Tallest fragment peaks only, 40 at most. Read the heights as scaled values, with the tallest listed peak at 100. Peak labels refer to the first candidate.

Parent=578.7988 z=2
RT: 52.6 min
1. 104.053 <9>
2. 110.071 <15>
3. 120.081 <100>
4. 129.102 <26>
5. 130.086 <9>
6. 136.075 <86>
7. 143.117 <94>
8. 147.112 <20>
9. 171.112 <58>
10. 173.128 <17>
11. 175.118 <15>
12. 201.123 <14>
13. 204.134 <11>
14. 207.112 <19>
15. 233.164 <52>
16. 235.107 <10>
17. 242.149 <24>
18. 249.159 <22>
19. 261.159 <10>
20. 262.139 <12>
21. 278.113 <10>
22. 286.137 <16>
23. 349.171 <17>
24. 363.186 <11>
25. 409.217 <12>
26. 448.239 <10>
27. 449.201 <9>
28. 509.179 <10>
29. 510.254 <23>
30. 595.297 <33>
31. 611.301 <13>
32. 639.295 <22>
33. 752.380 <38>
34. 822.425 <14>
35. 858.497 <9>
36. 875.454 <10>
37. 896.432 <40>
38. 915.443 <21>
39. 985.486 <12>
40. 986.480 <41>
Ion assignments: y1 +K at 147.112, y2 +D at 262.139, y3 +T at 363.186, y4 +F at 510.254, y5 +E at 639.295, y6 +I at 752.380, y7 +Y at 915.443, y8 +A at 986.480, b2 +GI at 171.112, b3 +A at 242.149, y1-H2O at 129.102, y1-NH3 at 130.086, a2 at 143.117, internal AY-CO at 207.112, internal AY at 235.107, imm F at 120.081, imm Y at 136.075
Rank 1: GIAYIEFTDK
Conf.: near certain
Modifications: none | Error: +1.6 ppm | Share of listed intensity explained: 62% | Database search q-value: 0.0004 | Observed mass: 1155.583 Da | Order not shown by the fragments: G1-I2

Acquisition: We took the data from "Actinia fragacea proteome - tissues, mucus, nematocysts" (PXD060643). Species: Actinia fragacea. Conditions of this sample: material: nematocysts; extract: SDT buffer protein extract, trypsin digest. Digested with trypsin. Instrument = Q Exactive HF.